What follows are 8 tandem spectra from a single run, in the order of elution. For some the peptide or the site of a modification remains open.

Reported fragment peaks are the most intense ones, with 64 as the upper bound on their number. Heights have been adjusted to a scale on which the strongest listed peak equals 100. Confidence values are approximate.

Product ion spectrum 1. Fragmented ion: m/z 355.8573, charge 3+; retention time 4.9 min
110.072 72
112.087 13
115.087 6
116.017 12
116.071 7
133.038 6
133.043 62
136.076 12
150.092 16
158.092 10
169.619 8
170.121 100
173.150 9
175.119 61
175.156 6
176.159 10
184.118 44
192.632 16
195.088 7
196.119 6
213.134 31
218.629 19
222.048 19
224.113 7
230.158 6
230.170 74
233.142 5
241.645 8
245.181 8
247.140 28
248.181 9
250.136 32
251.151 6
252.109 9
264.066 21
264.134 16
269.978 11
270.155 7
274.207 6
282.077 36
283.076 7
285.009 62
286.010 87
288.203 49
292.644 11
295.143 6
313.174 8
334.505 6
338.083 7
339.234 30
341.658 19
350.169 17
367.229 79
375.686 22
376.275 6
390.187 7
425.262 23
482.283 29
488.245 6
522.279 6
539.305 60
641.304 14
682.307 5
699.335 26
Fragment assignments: 175.119 y1, 288.203 y2, 425.262 y3, 213.134 y3^2, 482.283 y4, 241.645 y4^2, 539.305 y5, 270.155 y5^2, 699.335 y6, 350.169 y6^2, 367.229 b1, 184.118 b1^2, 264.134 b2^2, 292.644 b3^2, 641.304 b4, 158.092 y1-NH3, 522.279 y5-NH3, 682.307 y6-NH3, 341.658 y6-NH3^2, 339.234 a1, 195.088 internal GH, 251.151 internal HL, 252.109 internal GGH, 110.072 H immonium, 112.087 R-NH3 immonium, 133.043 C(cam) immonium, 230.170 whole tag
First choice: [TMT6plex]-HC[Carbamidomethyl]GGHLR (confidence 0.99)
Bonds covered: 6 of 6
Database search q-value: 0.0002
Precursor neutral mass: 1064.550 Da

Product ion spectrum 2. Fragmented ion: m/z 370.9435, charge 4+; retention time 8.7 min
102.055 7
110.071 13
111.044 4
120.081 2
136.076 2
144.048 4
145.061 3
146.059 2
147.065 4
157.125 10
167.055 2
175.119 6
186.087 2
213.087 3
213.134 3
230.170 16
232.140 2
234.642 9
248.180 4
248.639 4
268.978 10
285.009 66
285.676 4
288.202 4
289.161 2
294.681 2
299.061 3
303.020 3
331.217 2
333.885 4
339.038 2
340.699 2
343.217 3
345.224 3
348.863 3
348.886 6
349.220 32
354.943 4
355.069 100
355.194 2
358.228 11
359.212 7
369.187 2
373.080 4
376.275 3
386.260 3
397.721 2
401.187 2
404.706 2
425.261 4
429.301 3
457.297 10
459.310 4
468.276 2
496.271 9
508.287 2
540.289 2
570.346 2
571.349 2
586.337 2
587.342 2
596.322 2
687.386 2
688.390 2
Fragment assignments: 175.119 y1, 288.202 y2, 425.261 y3, 213.134 y3^2, 540.289 y4, 401.187 y6^2, 359.212 b1, 496.271 b2, 248.639 b2^2, 340.699 b4^2, 397.721 b5^2, 369.187 y6-CH4SO^2, 331.217 a1, 468.276 a2, 354.943 prec-CH4SO^4, 102.055 E immonium, 110.071 H immonium, 230.170 whole tag, 355.194 prec-CH4SO^4 isotope
First choice: [TMT6plex]-EHLANM[Oxidation]DHLR (confidence 0.90)
Bonds covered: 8 of 9
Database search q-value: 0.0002
Precursor neutral mass: 1479.745 Da

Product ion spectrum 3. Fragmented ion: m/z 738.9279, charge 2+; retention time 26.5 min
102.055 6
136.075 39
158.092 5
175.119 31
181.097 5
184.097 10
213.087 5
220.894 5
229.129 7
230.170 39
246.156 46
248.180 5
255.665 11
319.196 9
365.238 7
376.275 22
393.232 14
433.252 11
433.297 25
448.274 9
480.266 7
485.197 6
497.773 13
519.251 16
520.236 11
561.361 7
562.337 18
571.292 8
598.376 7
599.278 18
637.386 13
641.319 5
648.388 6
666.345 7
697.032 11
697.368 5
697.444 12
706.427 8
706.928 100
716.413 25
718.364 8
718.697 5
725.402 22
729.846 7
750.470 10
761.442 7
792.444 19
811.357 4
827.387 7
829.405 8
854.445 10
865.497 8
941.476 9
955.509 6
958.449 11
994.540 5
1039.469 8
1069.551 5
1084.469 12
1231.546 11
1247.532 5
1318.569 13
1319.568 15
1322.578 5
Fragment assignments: 376.275 y1, 716.413 y4, 761.442 b5, 598.376 b4-CH4SO, 697.444 b5-CH4SO, 706.928 prec-CH4SO^2, 230.170 whole tag
First choice: [TMT6plex]-M[Oxidation]TLAVPQDK[TMT6plex] (confidence 0.50); or [TMT6plex]-ELAFASVQRAR (confidence 0.05)
Precursor neutral mass: 1475.841 Da
Probable second peptide in the scan: [TMT6plex]-YSWYEGSEAR [z=2] - 175.119 y1, 246.156 y2, 480.266 b2, 519.251 y5, 666.345 b3, 811.357 y7, 829.405 b4, 958.449 b5, 1084.469 y9, 1231.546 b8

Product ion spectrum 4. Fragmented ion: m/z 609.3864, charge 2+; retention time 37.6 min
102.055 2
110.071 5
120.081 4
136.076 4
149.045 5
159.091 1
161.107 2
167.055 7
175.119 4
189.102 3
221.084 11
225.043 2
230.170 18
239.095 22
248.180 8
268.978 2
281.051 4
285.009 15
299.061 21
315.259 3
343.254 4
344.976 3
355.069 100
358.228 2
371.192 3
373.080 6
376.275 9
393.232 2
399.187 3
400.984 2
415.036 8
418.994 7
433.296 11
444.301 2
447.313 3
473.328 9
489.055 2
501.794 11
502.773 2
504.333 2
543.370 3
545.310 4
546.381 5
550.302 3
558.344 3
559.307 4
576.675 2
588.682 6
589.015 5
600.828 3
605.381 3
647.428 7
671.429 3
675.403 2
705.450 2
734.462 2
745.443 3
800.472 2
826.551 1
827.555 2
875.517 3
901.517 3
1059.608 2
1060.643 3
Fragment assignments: 376.275 y1, 433.296 y2, 675.403 y5, 875.517 y7, 343.254 b1, 444.301 b2, 543.370 b3, 315.259 a1, 230.170 whole tag
First choice: [TMT6plex]-LTVNAGGK[TMT6plex] (confidence 0.90)
Bonds covered: 5 of 7
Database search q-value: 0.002
Precursor neutral mass: 1216.758 Da

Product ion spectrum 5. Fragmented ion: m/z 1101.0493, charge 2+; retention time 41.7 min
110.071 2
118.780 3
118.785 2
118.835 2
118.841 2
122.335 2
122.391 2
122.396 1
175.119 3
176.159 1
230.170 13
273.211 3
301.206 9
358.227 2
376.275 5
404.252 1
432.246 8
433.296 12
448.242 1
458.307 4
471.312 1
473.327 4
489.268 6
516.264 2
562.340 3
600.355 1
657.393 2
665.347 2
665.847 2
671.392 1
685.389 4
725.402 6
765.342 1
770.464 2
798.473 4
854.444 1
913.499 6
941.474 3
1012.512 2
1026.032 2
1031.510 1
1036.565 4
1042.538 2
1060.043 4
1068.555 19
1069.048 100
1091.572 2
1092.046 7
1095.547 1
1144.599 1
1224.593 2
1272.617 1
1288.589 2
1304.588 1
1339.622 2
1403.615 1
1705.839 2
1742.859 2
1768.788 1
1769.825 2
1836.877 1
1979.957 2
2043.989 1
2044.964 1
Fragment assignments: 376.275 y1, 433.296 y2, 562.340 y3, 725.402 y4, 854.444 y5, 941.474 y6, 1012.512 y7, 1288.589 y9, 1403.615 y10, 301.206 b1, 432.246 b2, 489.268 b3, 685.389 b5, 798.473 b6, 913.499 b7, 1042.538 b8, 1768.788 b14, 1095.547 y8-CH4SO, 1224.593 y9-CH4SO, 1339.622 y10-CH4SO, 1705.839 y14-CH4SO, 1836.877 y15-CH4SO, 273.211 a1, 404.252 a2, 657.393 a5, 1069.048 prec-CH4SO^2, 1092.046 prec-H2O^2, 230.170 whole tag
First choice: [TMT6plex]-AMGPVIDEM[Oxidation]ASEYEGK[TMT6plex] (confidence 0.99)
Bonds covered: 14 of 15
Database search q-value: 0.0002
Precursor neutral mass: 2200.084 Da

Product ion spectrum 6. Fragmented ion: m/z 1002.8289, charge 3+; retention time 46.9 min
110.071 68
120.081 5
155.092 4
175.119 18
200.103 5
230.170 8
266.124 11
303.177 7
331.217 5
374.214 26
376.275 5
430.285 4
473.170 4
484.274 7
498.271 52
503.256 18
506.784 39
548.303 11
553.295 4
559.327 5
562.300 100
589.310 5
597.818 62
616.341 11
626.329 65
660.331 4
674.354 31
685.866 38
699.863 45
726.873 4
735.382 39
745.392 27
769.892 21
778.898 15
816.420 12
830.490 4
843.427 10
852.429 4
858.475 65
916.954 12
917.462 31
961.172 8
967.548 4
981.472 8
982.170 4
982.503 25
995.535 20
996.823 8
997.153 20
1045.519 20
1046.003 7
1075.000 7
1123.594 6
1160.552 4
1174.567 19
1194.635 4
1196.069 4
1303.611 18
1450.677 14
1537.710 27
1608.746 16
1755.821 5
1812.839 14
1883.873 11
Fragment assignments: 175.119 y1, 303.177 y2, 374.214 y3, 503.256 y4, 616.341 y5, 816.420 y7, 917.462 y8, 1045.519 y9, 1174.567 y10, 1303.611 y11, 1450.677 y12, 1537.710 y13, 1608.746 y14, 1755.821 y15, 1812.839 y16, 1883.873 y17, 1075.000 y19^2, 331.217 b1, 430.285 b2, 559.327 b3, 674.354 b4, 745.392 b5, 858.475 b6, 995.535 b7, 498.271 b7^2, 1123.594 b8, 562.300 b8^2, 1194.635 b9, 597.818 b9^2, 626.329 b10^2, 699.863 b11^2, 735.382 b12^2, 778.898 b13^2, 852.429 b14^2, 916.954 b15^2, 981.472 b16^2, 1160.552 b19^2, 1196.069 b20^2, 553.295 b8-H2O^2, 589.310 b9-NH3^2, 726.873 b12-NH3^2, 769.892 b13-H2O^2, 843.427 b14-H2O^2, 996.823 prec-H2O^3, 997.153 prec-NH3^3, 200.103 internal QA, 266.124 internal HQ, 110.071 H immonium, 120.081 F immonium, 230.170 whole tag
First choice: [TMT6plex]-TVEDALHQAGFASFEEQTEALEAQR (confidence 0.99)
Bonds covered: 24 of 24
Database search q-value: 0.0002
Precursor neutral mass: 3005.465 Da

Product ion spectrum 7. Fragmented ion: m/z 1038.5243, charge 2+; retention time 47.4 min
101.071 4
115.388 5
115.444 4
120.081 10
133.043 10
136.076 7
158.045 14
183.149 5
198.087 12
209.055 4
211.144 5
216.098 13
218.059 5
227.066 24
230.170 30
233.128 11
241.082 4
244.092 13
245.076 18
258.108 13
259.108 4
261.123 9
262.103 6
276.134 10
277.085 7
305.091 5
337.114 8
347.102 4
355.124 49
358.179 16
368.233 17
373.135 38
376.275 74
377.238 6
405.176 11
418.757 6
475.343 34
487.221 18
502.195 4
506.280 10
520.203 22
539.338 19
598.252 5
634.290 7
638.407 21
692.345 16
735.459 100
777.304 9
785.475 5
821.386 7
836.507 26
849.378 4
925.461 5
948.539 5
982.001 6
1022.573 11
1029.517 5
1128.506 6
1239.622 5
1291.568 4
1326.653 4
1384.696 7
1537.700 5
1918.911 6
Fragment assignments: 376.275 y1, 539.338 y2, 638.407 y3, 785.475 y4, 948.539 y5, 1384.696 y9, 377.238 b1, 506.280 b2, 692.345 b4, 821.386 b5, 1128.506 b8, 1291.568 b9, 1537.700 b11, 1029.517 prec-H2O^2, 120.081 F immonium, 136.076 Y immonium, 230.170 whole tag
First choice: [TMT6plex]-FEADESGYYFVYK[TMT6plex] (confidence 0.99)
Bonds covered: 9 of 12
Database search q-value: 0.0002
Precursor neutral mass: 2075.034 Da

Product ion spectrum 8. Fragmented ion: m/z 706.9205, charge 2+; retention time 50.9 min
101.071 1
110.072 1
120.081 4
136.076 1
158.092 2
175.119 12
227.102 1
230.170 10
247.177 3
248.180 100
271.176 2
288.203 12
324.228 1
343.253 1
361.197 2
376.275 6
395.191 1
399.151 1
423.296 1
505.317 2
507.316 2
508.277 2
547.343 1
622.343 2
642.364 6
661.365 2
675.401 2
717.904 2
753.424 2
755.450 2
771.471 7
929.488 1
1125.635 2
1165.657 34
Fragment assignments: 175.119 y1, 642.364 y5, 755.450 y6, 771.471 b5, 158.092 y1-NH3, 101.071 Q immonium, 230.170 whole tag
First choice: [TMT6plex]-VLDTLQPLER (confidence 0.45); or [TMT6plex]-VLDTLQPELR (confidence 0.40)
Precursor neutral mass: 1411.826 Da

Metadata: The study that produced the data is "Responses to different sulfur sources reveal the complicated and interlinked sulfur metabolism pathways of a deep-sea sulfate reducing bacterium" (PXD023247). The sample derives from Oceanidesulfovibrio marinus. Experimental condition: run type: fraction series; strain: CS1; material: cells. Proteolysis: trypsin. MS/MS on Q Exactive Plus, fragmentation by HCD.